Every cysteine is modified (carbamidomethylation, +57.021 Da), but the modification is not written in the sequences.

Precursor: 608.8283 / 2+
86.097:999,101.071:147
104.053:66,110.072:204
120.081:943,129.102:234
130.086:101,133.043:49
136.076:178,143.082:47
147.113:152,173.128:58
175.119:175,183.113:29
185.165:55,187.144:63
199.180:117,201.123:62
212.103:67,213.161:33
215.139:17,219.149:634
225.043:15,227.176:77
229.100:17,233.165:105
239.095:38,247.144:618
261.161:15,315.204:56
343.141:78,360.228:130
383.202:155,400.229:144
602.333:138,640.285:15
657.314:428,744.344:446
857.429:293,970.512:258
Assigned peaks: 175.12 y1 +R, 400.23 y3 +PQ, 657.31 y5 +PC, 744.34 y6 +S, 857.43 y7 +L, 970.51 y8 +L, 247.14 b2 +FV, 360.23 b3 +L, 383.20 y3-NH3, 640.29 y5-NH3, 219.15 a2, 173.13 int LS-CO, 183.11 int LS-H2O, 185.17 int VL-CO, 199.18 int LL-CO, 201.12 int LS, 213.16 int VL, 227.18 int LL, 86.10 immonium L/I, 101.07 immonium Q, 120.08 immonium F, 133.04 immonium C(cam)
Likeliest peptide: FVLLSPCPQR (0.99)
Modified residues: only the fixed ones; Chemical formula: C55H89N15O14S; Calculated mass: 1215.6434 Da; Error: -1.1 ppm; Matched intensity: 79%; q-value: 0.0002; Precursor neutral mass: 1215.642 Da; Stretches of unproven order: F1-V2, P6-C7, P8-Q9

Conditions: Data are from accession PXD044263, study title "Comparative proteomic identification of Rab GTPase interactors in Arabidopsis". This one is from Arabidopsis thaliana. Experimental condition: strain: Col-0; material: roots; treatment: naphthyl acetic acid; dose: 5 µM; time: 3 days after treatment (17 days growth); medium: 0.3x Murashige and Skoog, 1% sucrose, liquid; extract: anti-GFP co-immunoprecipitation of crosslinked microsomes. Proteins were proteolysed with trypsin. Acquisition was done on Q Exactive.